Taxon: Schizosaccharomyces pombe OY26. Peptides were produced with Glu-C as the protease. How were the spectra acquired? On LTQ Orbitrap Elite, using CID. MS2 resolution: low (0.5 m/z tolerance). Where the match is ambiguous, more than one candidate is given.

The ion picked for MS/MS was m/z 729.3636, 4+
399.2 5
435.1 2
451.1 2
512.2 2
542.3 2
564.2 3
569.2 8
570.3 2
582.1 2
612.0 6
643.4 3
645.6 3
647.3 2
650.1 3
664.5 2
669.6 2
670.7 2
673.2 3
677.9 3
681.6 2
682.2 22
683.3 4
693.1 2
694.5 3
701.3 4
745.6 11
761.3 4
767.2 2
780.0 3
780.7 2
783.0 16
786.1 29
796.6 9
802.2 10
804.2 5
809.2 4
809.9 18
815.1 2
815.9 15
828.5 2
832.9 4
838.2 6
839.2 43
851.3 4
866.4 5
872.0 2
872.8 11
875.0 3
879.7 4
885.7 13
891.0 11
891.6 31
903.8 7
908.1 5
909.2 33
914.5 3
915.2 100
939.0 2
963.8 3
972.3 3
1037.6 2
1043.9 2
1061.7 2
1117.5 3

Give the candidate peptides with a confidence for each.
1. TAAGTSAGQKVQNAYEDGKNQLLGIHNE (prob. 99%)

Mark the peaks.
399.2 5 y3
435.1 2 ?
451.1 2 ?
512.2 2 y4
542.3 2 ?
564.2 3 ?
569.2 8 y5
570.3 2 y5 iso1
582.1 2 ?
612.0 6 ?
643.4 3 b14++
645.6 3 ?
647.3 2 ?
650.1 3 ?
664.5 2 ?
669.6 2 ?
670.7 2 ?
673.2 3 ?
677.9 3 ?
681.6 2 ?
682.2 22 y6
683.3 4 y6 iso1
693.1 2 ?
694.5 3 ?
701.3 4 ?
745.6 11 ?
761.3 4 ?
767.2 2 ?
780.0 3 ?
780.7 2 ?
783.0 16 b23+++
786.1 29 y21+++
796.6 9 ?
802.2 10 ?
804.2 5 ?
809.2 4 ?
809.9 18 ?
815.1 2 ?
815.9 15 y14++
828.5 2 ?
832.9 4 ?
838.2 6 ?
839.2 43 ?
851.3 4 ?
866.4 5 ?
872.0 2 ?
872.8 11 ?
875.0 3 ?
879.7 4 ?
885.7 13 ?
891.0 11 ?
891.6 31 ?
903.8 7 ?
908.1 5 y16++
909.2 33 ?
914.5 3 ?
915.2 100 y26+++
939.0 2 ?
963.8 3 ?
972.3 3 ?
1037.6 2 y9
1043.9 2 ?
1061.7 2 ?
1117.5 3 ?

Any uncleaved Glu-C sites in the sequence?
Yes, 1; the enzyme did not cut after E16.

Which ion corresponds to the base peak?
Ion y26+++ is the peak at m/z 915.2: the last 26 residues (AGTSAGQKVQNAYEDGKNQLLGIHNE), charge 3+.

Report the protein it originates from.
Protein vip1 (vip1, P87216), residues 189 to 216.